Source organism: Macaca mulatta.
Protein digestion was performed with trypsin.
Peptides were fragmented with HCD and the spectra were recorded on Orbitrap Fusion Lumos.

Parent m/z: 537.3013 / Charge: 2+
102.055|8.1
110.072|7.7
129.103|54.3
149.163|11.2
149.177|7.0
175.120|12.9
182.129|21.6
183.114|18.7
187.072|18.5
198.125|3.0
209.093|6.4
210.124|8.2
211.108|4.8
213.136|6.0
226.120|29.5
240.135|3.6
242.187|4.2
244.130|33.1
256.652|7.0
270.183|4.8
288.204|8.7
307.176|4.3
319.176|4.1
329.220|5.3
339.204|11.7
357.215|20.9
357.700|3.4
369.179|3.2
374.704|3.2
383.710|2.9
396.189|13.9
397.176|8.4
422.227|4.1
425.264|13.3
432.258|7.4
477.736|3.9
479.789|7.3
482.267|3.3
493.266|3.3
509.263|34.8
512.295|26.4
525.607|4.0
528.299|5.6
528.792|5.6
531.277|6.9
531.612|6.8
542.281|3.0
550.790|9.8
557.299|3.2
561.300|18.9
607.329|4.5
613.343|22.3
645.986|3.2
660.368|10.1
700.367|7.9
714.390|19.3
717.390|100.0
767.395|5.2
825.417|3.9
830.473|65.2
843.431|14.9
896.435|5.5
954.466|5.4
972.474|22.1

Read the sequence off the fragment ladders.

Neutral mass 1072.588 Da (precursor m/z 537.3013, 2+).

For the y series, read from the C-terminus and start from water plus a proton (19.018):
y1 175.120: +156.102 = R
y3 319.176: +144.056 = possibly G + S
y4 432.258: +113.082 = L/I
y5 561.300: +129.042 = E
y6 660.368: +99.068 = V
y7 717.390: +57.022 = G
y8 830.473: +113.083 = L/I
MH+ - last y ion: 243.12 = possibly D + K, or R + S

With a proton (1.007) as the starting point, the b ladder from the N-terminus reads:
b2 244.130: +243.123 = possibly D + K, or R + S
b3 357.215: +113.085 = L/I

Sequence with mass gaps: [243.123]LGVEL[144.056]R. L is written for L/I.

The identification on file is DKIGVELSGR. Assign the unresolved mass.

DK weighs 243.122, for the gap of 243.123.
SG weighs 144.053, for the gap of 144.056.
Peptide mass: 1072.588 Da (calculated).

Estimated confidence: high, 99%
What each peak is: 717.390: y7, 830.473: y8, 244.130: b2, 226.120: b2-H2O, 357.215: b3, 561.300: y5, 175.120: y1, 339.204: b3-H2O, 660.368: y6, 102.055: imm(E), 700.367: y7-NH3, 432.258: y4, 479.789: y9(2+), 528.792: parent-NH3(2+), 528.299: parent-H2O(2+), 329.220: a3, 270.183: int. IGV, 242.187: int. KI, 319.176: y3